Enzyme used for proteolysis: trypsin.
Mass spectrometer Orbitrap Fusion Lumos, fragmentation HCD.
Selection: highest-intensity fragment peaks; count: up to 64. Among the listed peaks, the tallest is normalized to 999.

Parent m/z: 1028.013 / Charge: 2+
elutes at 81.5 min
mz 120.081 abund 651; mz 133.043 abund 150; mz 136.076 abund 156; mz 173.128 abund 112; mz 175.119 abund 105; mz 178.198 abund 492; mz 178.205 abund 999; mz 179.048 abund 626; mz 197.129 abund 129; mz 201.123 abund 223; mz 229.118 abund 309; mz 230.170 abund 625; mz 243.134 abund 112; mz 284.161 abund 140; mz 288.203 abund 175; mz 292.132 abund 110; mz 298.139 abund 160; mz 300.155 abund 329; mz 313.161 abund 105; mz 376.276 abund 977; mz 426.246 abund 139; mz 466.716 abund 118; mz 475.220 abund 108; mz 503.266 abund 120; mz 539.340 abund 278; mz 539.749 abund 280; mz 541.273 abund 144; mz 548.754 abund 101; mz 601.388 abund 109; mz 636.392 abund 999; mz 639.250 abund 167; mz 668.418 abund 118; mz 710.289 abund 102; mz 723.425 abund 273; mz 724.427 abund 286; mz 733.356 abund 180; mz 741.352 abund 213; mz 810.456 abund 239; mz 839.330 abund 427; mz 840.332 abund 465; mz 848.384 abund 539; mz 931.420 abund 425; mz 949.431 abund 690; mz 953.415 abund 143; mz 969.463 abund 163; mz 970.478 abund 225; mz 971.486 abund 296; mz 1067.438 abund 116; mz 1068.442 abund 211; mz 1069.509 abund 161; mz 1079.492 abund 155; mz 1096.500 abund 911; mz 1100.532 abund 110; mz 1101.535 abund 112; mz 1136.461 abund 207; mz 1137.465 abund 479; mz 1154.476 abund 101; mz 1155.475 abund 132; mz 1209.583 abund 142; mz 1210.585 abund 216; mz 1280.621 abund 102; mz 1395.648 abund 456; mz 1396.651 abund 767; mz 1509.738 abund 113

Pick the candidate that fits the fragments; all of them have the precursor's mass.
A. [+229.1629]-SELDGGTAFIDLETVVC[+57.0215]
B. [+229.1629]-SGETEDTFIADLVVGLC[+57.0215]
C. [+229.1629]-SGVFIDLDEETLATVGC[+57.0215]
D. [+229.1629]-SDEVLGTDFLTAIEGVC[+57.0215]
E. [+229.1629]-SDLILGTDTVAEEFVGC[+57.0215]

Candidate B.

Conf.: 99%
Peak annotations:
mz,ion
1096.500,b8
1396.651,b11+i
949.431,b7
120.081,imm. F
179.048,y1
230.170,cleaved tag
848.384,b6
1395.648,b11
931.420,b7-H2O
300.155,internal-IAD
733.356,b5
133.043,imm. C(cam)
1209.583,b9
503.266,b3
292.132,y2
1280.621,b10